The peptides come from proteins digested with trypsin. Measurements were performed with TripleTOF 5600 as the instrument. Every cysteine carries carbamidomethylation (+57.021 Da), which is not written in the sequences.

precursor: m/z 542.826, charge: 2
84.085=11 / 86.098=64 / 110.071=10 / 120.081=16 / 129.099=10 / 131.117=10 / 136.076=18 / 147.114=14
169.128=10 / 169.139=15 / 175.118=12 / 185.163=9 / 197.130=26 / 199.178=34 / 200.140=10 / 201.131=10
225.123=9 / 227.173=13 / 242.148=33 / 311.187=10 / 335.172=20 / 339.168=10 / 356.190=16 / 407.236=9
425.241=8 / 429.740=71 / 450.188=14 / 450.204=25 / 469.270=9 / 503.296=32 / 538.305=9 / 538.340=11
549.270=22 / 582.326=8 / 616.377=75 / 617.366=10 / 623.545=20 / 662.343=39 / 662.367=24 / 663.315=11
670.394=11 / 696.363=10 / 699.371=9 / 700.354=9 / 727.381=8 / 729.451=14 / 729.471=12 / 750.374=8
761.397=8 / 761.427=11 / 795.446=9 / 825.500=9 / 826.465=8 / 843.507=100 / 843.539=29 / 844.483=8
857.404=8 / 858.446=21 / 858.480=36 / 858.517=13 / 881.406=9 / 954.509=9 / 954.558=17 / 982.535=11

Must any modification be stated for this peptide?
No.

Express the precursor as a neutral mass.
It comes to 1083.637 Da, via (m/z − 1.00728) × 2.

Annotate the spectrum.
175.118 -> y1 +R | 503.296 -> y4 +SQL | 616.377 -> y5 +L | 729.471 -> y6 +I | 843.507 -> y7 +N | 242.148 -> b2 +LQ | 356.190 -> b3 +N | 469.270 -> b4 +I | 825.500 -> y7-H2O | 826.465 -> y7-NH3 | 225.123 -> b2-NH3 | 339.168 -> b3-NH3 | 86.098 -> Imm-L/I

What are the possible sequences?
LQNILSQLR (prob. 99%)

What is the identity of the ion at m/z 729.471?
At m/z 729.471: y6, corresponding to the last 6 residues (ILSQLR), charge 1+.

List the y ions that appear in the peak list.
y1, y4, y5, y6 and y7.